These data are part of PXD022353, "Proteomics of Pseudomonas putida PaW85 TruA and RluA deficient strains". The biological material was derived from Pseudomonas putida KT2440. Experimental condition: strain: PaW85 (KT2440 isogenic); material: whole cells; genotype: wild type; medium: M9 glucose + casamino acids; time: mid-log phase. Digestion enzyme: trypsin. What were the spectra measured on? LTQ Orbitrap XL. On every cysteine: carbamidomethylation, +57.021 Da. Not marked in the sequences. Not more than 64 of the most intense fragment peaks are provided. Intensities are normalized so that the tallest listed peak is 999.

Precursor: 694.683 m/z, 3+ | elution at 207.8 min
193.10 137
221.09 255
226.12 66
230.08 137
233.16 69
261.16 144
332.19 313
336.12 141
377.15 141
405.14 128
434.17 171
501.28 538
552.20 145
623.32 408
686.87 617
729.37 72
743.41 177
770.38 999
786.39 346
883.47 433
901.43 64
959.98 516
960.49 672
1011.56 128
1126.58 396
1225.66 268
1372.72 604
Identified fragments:
| m/z | ion |
|---|---|
| 193.10 | a2 |
| 221.09 | b2 |
| 230.08 | int. DN |
| 233.16 | int. FI-CO |
| 261.16 | int. FI |
| 332.19 | y3 |
| 336.12 | b3 |
| 377.15 | int. DNF |
| 434.17 | int. GDNF |
| 623.32 | y5 |
| 686.87 | y11(2+) |
| 743.41 | y12(2+) |
| 770.38 | y6 |
| 883.47 | y7 |
| 959.98 | y16(2+) |
| 960.49 | y16(2+) 13C |
| 1011.56 | y8 |
| 1126.58 | y9 |
| 1225.66 | y10 |
| 1372.72 | y11 |
Candidates:
* YGDNFIFVDKIFYQGQK: secure, 99%
Modifications: none; Molecular formula: C100H140N22O27; Matched intensity: 83%; Cleavages seen: 12 of 16; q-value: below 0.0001; Taxon: Pseudomonas putida; Observed mass: 2081.027 Da; Residues the ladder does not order: N4-F5, Y13-Q14, G15-K17